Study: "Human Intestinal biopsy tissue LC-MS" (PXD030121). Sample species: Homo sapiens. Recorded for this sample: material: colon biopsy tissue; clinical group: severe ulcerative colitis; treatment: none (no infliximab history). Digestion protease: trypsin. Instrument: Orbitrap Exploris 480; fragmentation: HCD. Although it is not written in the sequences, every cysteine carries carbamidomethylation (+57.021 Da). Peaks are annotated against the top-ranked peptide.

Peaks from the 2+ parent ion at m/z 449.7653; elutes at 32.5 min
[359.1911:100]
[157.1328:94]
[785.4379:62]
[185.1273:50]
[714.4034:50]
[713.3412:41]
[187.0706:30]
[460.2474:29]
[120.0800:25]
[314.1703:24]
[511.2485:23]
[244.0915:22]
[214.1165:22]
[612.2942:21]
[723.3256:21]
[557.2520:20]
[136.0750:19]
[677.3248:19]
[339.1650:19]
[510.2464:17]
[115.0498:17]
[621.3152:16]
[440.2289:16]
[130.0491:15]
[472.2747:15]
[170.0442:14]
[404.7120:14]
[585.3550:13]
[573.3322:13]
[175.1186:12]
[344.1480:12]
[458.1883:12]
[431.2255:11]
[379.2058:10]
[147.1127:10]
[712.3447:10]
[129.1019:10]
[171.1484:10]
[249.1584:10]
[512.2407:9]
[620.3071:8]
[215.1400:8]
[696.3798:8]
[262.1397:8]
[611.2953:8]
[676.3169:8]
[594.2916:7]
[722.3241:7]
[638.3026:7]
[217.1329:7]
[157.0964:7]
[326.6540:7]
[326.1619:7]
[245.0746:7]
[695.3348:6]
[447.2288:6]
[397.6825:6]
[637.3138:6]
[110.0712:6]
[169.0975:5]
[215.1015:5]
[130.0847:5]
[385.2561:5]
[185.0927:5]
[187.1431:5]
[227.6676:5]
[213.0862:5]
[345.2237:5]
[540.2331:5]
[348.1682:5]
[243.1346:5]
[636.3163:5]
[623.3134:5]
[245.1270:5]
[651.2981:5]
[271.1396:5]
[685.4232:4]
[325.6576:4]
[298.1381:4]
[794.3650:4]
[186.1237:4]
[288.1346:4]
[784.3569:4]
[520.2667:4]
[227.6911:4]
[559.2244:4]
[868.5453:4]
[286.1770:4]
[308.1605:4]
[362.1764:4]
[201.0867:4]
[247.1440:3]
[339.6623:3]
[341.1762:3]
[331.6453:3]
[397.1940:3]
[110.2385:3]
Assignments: y_1-H2O 129.10, y_1-NH3 130.08, y_1 147.11, a_2 157.13, b_2 185.13, y_2 262.14, a_3 286.18, b_3 314.17, y_3-H2O 341.18, y_3 359.19, y_4 472.27, y_5 585.36, y_6-H2O 696.38, y_6 714.40, y_7 785.44
Best hit: IAELLPDK
Certainty: very high
Could also be: none
Theoretical neutral mass: 897.5171 Da
Observed mass: 897.516 Da
Specificity: one end was not made by the enzyme
Order not fixed by the main ion series: none